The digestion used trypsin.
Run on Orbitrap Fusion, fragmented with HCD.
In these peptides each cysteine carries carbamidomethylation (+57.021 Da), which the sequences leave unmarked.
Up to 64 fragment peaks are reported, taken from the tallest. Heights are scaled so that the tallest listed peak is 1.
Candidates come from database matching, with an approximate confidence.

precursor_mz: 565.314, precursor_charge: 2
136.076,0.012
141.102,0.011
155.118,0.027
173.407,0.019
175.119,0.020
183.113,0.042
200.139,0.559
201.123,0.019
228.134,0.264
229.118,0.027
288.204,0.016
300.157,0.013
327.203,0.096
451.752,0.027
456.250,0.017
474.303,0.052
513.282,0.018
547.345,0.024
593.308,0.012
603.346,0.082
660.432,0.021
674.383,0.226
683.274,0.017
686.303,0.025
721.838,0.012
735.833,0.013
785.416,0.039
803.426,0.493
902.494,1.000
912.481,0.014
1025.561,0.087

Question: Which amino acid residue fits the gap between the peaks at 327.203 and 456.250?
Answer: The residue mass of glutamine (Q) with deamidation is 129.043, which matches the gap of 129.047.

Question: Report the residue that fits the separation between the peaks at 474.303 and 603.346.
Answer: The two peaks differ by 129.043; this matches glutamate (E), residue mass 129.043.

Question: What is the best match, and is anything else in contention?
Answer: NIVQ(+0.98)AESVIR (confidence 99%)

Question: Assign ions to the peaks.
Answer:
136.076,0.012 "none"
141.102,0.011 "none"
155.118,0.027 "none"
173.407,0.019 "none"
175.119,0.020 "y1"
183.113,0.042 "none"
200.139,0.559 "a2"
201.123,0.019 "internal VQ(+0.98)-CO"
228.134,0.264 "b2"
229.118,0.027 "internal VQ(+0.98)"
288.204,0.016 "y2"
300.157,0.013 "internal VQ(+0.98)A"
327.203,0.096 "b3"
451.752,0.027 "y8++"
456.250,0.017 "b4"
474.303,0.052 "y4"
513.282,0.018 "none"
547.345,0.024 "none"
593.308,0.012 "none"
603.346,0.082 "y5"
660.432,0.021 "none"
674.383,0.226 "y6"
683.274,0.017 "none"
686.303,0.025 "none"
721.838,0.012 "none"
735.833,0.013 "none"
785.416,0.039 "y7-H2O"
803.426,0.493 "y7"
902.494,1.000 "y8"
912.481,0.014 "none"
1025.561,0.087 "none"